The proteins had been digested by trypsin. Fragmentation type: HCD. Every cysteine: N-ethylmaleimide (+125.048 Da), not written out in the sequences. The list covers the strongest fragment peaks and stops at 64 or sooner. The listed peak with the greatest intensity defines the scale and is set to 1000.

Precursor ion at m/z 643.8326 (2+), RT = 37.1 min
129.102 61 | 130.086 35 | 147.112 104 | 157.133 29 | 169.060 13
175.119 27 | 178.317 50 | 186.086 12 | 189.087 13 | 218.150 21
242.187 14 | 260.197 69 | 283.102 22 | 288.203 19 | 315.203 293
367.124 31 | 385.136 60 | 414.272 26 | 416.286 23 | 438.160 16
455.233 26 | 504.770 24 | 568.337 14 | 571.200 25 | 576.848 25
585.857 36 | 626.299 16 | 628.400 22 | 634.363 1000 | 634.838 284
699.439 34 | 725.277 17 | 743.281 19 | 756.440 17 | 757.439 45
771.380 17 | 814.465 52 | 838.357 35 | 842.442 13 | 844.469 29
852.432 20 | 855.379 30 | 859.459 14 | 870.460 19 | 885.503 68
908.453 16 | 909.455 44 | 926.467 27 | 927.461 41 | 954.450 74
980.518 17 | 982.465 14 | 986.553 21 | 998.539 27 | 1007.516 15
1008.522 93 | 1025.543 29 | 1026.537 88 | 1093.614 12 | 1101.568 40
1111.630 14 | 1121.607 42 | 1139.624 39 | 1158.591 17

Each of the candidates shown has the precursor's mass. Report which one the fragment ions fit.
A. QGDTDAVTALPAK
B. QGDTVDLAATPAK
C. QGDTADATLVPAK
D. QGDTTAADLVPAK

C = QGDTADATLVPAK. Matches among the b and y ions: 9 for A, 8 for B, 12 for C and 9 for D.

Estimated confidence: 99%
Annotated peaks:
y1-H2O+: 129.102
y1-NH3+: 130.086
y1+: 147.112
b2-NH3+: 169.060
b2+: 186.086
y2+: 218.150
b3-H2O+: 283.102
y3+: 315.203
b4-NH3+: 385.136
y4+: 414.272
b6-NH3+: 571.200
y6+: 628.400
precursor-H2O++: 634.838
y7+: 699.439
b8-NH3+: 743.281
y8+: 814.465
b9-H2O+: 855.379
y9+: 885.503
b10-H2O+: 954.450
y10+: 986.553
y11+: 1101.568
y12+: 1158.591